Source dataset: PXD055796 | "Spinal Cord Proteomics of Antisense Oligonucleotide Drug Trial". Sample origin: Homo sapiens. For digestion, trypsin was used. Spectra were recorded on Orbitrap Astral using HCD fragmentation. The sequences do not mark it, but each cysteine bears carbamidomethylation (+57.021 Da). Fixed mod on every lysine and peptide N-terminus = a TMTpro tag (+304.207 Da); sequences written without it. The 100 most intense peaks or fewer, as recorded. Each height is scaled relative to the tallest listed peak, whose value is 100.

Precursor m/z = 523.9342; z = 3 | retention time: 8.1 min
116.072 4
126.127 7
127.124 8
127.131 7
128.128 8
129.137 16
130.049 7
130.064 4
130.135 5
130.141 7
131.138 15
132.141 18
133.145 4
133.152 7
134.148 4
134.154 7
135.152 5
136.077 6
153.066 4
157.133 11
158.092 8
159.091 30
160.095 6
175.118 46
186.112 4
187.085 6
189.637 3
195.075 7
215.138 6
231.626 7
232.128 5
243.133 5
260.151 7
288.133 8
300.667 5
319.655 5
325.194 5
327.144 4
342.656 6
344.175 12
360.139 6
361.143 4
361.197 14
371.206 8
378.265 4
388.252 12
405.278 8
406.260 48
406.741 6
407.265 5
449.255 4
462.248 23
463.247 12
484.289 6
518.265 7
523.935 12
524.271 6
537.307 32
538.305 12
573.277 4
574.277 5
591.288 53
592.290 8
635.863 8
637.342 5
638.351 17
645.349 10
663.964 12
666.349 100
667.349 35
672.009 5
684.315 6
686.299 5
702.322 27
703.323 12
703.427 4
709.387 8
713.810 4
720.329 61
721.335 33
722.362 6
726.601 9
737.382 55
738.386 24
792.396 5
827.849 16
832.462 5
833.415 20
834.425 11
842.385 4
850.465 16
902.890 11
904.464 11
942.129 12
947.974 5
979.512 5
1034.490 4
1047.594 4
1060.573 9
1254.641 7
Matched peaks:
ion	m/z
reporter	126.127
reporter	127.124
reporter	127.131
reporter	128.128
reporter	129.137
reporter	130.135
reporter	130.141
reporter	131.138
reporter	132.141
reporter	133.145
reporter	133.152
reporter	134.148
reporter	134.154
reporter	135.152
y1-NH3	158.092
immonium W	159.091
immonium W isotope	160.095
y1	175.118
internal LE-CO	215.138
y3^2+	231.626
internal LE	243.133
internal TW	288.133
y2-NH3	344.175
internal EET	360.139
y2	361.197
a1	378.265
b1	406.260
b1 isotope	407.265
y3	462.248
y3 isotope	463.247
precursor-NH3^3+	518.265
precursor^3+	523.935
precursor^3+ isotope	524.271
b2	537.307
b2 isotope	538.305
y4-H2O	573.277
y4	591.288
y4 isotope	592.290
a3	638.351
b3	666.349
b3 isotope	667.349
y5-H2O	702.322
y5-H2O isotope	703.323
a4	709.387
y5	720.329
y5 isotope	721.335
b4	737.382
b4 isotope	738.386
b5-H2O	832.462
y6	833.415
y6 isotope	834.425
b5	850.465
y7	904.464
b6	979.512
Peptide candidates:
1. TMEALEETWR [near certain]
Modified residues: only the fixed ones | Error: -1.4 ppm | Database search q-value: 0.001 | Source protein: Spectrin alpha chain, non-erythrocytic 1 (SPTAN1, Q13813) | Residues: 2171-2180 | Measured neutral mass: 1568.781 Da | Specificity: one end was not made by the enzyme | Order taken from the database: none